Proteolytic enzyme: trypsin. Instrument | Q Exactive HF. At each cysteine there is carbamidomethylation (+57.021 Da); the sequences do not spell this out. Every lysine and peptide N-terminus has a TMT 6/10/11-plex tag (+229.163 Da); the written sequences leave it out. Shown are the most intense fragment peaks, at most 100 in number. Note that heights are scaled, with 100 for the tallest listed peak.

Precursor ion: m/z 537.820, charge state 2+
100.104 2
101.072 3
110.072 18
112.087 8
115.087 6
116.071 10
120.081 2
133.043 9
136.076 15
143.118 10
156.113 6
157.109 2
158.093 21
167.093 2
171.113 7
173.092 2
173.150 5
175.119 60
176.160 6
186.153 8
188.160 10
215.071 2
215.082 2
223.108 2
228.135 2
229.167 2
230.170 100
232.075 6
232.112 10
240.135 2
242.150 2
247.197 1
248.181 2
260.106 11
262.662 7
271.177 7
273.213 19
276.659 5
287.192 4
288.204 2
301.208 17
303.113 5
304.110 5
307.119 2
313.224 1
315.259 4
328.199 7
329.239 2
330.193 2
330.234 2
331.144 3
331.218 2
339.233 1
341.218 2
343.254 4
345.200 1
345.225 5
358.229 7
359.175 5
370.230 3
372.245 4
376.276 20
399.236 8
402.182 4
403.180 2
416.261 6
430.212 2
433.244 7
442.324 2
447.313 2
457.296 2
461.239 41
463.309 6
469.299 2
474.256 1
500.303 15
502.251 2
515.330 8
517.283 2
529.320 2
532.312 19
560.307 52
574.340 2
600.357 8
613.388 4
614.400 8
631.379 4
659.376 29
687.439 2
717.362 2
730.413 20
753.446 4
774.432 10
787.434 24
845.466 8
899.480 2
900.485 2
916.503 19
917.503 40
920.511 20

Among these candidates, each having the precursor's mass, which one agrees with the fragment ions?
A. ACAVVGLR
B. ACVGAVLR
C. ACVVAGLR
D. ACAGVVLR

Best fit: C

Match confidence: confident, 99%
Peaks accounted for: 112.087 = immonium R-NH3 | 133.043 = immonium C(cam) | 143.118 = VA-CO internal | 157.109 = y1-H2O | 158.093 = y1-NH3 | 171.113 = VA internal | 175.119 = y1 | 228.135 = VAG internal | 230.170 = tag ion | 232.112 = CV-CO internal | 242.150 = AGL internal | 260.106 = CV internal | 271.177 = y2-NH3 | 273.213 = a1 | 288.204 = y2 | 301.208 = b1 | 328.199 = y3-NH3 | 341.218 = VAGL internal | 345.225 = y3 | 359.175 = CVV internal | 399.236 = y4-NH3 | 416.261 = y4 | 430.212 = CVVA internal | 433.244 = a2 | 461.239 = b2 | 515.330 = y5 | 532.312 = a3 | 560.307 = b3 | 614.400 = y6 | 631.379 = a4 | 659.376 = b4 | 730.413 = b5 | 774.432 = y7 | 787.434 = b6